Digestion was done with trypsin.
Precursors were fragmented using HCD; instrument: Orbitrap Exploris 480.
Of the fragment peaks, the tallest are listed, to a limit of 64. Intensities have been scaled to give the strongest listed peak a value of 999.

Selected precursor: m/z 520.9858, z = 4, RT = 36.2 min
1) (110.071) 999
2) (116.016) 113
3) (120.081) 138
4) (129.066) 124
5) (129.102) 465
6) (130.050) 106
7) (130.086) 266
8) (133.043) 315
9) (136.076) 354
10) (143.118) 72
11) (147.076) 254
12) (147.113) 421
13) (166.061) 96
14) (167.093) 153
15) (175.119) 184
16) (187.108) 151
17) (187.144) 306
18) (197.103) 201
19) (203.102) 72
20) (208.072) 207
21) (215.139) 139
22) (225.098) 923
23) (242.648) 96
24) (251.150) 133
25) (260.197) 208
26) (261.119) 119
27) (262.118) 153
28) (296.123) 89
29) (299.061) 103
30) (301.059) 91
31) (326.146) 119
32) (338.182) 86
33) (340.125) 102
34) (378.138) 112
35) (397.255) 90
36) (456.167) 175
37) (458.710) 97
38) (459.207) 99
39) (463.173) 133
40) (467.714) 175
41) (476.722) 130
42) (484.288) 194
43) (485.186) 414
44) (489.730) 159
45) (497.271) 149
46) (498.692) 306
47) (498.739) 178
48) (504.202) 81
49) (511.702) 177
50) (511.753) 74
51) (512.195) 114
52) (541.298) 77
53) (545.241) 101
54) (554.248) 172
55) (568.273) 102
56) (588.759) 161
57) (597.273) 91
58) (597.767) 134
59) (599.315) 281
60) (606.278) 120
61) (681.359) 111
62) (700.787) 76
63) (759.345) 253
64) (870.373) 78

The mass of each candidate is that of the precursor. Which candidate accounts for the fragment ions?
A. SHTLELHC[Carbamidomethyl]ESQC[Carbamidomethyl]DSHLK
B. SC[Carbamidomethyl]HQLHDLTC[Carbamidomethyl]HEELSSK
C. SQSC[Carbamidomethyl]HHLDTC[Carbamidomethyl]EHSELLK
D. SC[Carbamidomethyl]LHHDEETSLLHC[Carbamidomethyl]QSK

(A)
Tally of matched b and y ions: 15 for A, 1 for B, 3 for C and 1 for D.

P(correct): 99%
Annotated peaks:
110.07  imm H
129.10  y1-H2O
130.09  y1-NH3
133.04  imm C(cam)
147.11  y1
187.14  TL-CO internal
197.10  a2
215.14  TL internal
225.10  b2
242.65  y4++
251.15  LH internal
260.20  y2
326.15  b3
338.18  SHL internal
340.13  DSH internal
397.26  y3
484.29  y4
489.73  b8++
545.24  b9-H2O++
554.25  b9++
568.27  b5
588.76  b10-H2O++
597.77  b10++
599.32  y5
681.36  b6
700.79  y11++
759.35  y6
870.37  y7-NH3